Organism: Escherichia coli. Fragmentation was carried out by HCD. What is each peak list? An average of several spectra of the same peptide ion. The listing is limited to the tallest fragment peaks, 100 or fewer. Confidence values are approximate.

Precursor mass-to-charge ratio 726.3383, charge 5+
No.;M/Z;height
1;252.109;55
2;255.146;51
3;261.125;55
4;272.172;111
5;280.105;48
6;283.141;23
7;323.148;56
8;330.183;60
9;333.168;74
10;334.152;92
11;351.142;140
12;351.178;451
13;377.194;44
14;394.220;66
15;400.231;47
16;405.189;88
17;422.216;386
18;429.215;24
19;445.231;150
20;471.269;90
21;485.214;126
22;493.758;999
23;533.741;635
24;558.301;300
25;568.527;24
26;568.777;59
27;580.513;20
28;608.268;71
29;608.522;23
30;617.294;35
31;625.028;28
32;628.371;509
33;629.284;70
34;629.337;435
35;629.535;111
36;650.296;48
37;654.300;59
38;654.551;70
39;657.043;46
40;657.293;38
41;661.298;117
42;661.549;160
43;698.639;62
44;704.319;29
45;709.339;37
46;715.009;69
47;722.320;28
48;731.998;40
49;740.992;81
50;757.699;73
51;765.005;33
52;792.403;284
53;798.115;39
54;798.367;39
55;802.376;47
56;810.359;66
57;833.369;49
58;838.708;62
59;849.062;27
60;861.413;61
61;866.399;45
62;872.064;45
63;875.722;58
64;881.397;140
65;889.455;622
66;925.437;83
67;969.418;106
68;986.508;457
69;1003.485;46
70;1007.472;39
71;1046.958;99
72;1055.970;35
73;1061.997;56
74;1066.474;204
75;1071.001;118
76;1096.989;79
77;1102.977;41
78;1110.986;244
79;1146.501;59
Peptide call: VNHAPANAQEHEAARPSPQHQY[+79.9663]QPPYASAQPR - 80%; or VNHAPANAQEHEAARPS[+79.9663]PQHQYQPPYASAQPR - 10%
Localization is not certain.
Protein match: Cell division protein ZipA (zipA, P77173)
Annotation (first sequence): 252.109: int(NH); 255.146: y2-NH3; 261.125: int(PY); 272.172: y2; 283.141: int(PAN); 323.148: int(NHA); 333.168: b3-H2O; 334.152: b3-NH3; 351.178: b3; 377.194: int(HAPA); 394.220: a4; 400.231: y3; 405.189: b4-NH3; 422.216: b4; 429.215: int(PPYA); 445.231: y8²⁺; 471.269: y4; 493.758: y9²⁺; 558.301: y5; 629.337: y6; 715.009: b20³⁺; 757.699: b21³⁺; 792.403: y7; 838.708: b22³⁺; 881.397: b23³⁺; 889.455: y8; 986.508: y9; 1003.485: b19²⁺